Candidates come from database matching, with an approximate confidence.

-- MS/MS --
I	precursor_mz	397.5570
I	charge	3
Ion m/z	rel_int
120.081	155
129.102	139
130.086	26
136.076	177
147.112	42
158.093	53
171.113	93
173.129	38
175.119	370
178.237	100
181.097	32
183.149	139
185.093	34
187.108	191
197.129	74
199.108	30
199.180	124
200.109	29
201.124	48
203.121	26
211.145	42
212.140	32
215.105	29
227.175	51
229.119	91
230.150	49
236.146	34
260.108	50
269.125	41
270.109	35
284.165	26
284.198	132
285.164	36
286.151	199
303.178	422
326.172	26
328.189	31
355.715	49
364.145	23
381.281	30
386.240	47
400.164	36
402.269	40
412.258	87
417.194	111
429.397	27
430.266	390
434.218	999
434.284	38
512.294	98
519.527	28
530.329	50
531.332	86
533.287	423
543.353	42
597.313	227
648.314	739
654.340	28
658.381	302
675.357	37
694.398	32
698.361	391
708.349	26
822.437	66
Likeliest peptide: KTTVLDVMQR
Posterior probability: 0.99
PTMs: none | Calculated mass: 1189.6489 Da | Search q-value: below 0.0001 | Measured neutral mass: 1189.649 Da
Fragment assignments: y1 175.119, y2 303.178, y3 434.218, y4 533.287, y5 648.314, b2 230.150, b4 430.266, b5 543.353, b6 658.381, y1-NH3 158.093, y2-NH3 286.151, y3-NH3 417.194, b2-H2O 212.140, b4-H2O 412.258, a4 402.269, int TV-CO 173.129, int DV-CO 187.108, int TV 201.124, int DV 215.105, int LD 229.119, int MQ 260.108, int VLD 328.189

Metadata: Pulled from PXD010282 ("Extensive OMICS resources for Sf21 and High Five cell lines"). The study's record names Spodoptera frugiperda and Trichoplusia ni. Conditions of this sample: strain: High Five; material: cells; extract: tryptic peptides, high pH reversed-phase prefractionated; method: MaxQuant Andromeda peak list, HCD FTMS. Cleavage enzyme: trypsin. The software merged each recognised isotope cluster into one peak at charge 1.